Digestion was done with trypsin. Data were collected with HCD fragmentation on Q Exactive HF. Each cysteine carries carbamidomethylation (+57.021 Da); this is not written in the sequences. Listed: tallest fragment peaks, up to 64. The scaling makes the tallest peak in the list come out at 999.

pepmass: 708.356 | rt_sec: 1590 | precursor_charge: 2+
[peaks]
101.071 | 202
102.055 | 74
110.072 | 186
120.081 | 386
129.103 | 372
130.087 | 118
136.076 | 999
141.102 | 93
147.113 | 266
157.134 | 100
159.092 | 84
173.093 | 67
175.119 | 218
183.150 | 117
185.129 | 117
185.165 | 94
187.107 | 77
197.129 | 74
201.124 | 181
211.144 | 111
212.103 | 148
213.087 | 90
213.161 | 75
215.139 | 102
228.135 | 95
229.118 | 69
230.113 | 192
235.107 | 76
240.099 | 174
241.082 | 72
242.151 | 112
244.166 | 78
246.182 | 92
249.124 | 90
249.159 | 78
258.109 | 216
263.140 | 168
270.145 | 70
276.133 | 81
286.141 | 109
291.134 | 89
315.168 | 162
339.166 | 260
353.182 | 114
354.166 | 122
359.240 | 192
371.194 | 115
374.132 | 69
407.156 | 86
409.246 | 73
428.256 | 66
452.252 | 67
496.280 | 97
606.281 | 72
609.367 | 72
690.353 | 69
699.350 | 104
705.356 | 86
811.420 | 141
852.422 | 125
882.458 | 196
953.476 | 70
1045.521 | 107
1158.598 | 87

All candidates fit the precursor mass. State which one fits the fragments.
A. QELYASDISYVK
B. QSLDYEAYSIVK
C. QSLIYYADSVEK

The answer is QELYASDISYVK, option A. Compare the matched b and y ions: 11 for A, 3 for B and 1 for C.

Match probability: 99%
What each peak is:
- y1, 147.113
- y2, 246.182
- y3, 409.246
- y4, 496.280
- y5, 609.367
- y7, 811.420
- y8, 882.458
- y9, 1045.521
- y10, 1158.598
- b2, 258.109
- b3, 371.194
- y1-H2O, 129.103
- y1-NH3, 130.087
- b2-H2O, 240.099
- b2-NH3, 241.082
- b3-H2O, 353.182
- b3-NH3, 354.166
- a1, 101.071
- a2, 230.113
- prec-H2O²⁺, 699.350
- internal-IS, 201.124
- internal-DI, 229.118
- internal-YA, 235.107
- internal-YV, 263.140
- imm. E, 102.055
- imm. Y, 136.076